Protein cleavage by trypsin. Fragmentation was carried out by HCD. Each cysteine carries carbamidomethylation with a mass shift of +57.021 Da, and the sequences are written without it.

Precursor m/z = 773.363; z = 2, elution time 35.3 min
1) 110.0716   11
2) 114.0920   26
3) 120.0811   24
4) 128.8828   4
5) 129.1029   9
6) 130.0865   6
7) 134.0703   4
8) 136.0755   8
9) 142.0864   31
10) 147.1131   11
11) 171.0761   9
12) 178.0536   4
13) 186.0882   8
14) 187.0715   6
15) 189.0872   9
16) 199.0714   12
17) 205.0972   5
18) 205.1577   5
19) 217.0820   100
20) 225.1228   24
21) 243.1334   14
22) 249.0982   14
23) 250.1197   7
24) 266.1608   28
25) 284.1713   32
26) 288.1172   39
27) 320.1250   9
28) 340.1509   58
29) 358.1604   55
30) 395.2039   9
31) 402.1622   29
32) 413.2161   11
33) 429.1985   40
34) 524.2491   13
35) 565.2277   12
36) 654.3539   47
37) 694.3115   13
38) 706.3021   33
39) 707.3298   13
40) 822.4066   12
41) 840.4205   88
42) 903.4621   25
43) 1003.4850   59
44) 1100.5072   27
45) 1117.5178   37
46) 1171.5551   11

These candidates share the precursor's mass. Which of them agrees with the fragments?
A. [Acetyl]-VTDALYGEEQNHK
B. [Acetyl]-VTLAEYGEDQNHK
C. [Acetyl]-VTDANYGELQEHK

C = [Acetyl]-VTDANYGELQEHK. Matched b and y fragment ions: 7 for A, 4 for B and 12 for C.

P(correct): 0.99
Annotation:
y(1)+: 147.1131
y(2)+: 284.1713
y(3)+: 413.2161
y(5)+: 654.3539
y(7)+: 840.4205
y(8)+: 1003.4850
y(9)+: 1117.5178
b(1)+: 142.0864
b(2)+: 243.1334
b(3)+: 358.1604
b(4)+: 429.1985
b(6)+: 706.3021
y(1)-H2O+: 129.1029
y(1)-NH3+: 130.0865
y(2)-H2O+: 266.1608
y(3)-H2O+: 395.2039
y(4)-NH3+: 524.2491
y(7)-H2O+: 822.4066
y(9)-NH3+: 1100.5072
y(12)-NH3++: 694.3115
b(2)-H2O+: 225.1228
b(3)-H2O+: 340.1509
a(1)+: 114.0920
internal AN: 186.0882
internal DA: 187.0715
internal TD-CO: 189.0872
internal TD-H2O: 199.0714
internal TD: 217.0820
internal TDA: 288.1172
internal TDAN: 402.1622
imm(H): 110.0716
imm(Y): 136.0755